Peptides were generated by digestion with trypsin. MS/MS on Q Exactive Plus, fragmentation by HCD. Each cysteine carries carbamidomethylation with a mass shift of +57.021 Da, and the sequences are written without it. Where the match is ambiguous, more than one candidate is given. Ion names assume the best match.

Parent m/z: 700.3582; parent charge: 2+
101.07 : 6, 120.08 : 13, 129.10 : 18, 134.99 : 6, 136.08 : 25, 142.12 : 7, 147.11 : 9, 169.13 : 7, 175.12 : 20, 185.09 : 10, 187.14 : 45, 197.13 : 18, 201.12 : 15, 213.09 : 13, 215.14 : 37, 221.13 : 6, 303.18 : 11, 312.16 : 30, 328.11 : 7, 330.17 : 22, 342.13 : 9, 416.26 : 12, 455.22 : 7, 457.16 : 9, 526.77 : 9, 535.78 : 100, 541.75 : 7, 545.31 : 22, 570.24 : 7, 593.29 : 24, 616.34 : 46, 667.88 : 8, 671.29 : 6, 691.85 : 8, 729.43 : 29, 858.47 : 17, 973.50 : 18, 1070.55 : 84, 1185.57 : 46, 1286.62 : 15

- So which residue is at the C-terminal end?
  Arginine, R.

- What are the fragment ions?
  175.12: y1+; 303.18: y2+; 416.26: y3+; 545.31: y4+; 616.34: y5+; 729.43: y6+; 858.47: y7+; 973.50: y8+; 1070.55: y9+; 535.78: y9++; 1185.57: y10+; 593.29: y10++; 1286.62: y11+; 215.14: b2+; 330.17: b3+; 671.29: b6+; 526.77: y9-H2O++; 197.13: b2-H2O+; 312.16: b3-H2O+; 187.14: a2+; 185.09: DP-CO internal; 213.09: DP internal; 328.11: DPD internal; 342.13: PDE internal; 455.22: PDEL internal; 457.16: DPDE internal; 101.07: immonium Q

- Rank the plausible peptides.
  ITDPDELAEIQR
Assignment confidence: secure

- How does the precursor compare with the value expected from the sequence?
  +2.0 ppm, based on a calculated m/z of 700.3568.

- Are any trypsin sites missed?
  No, none.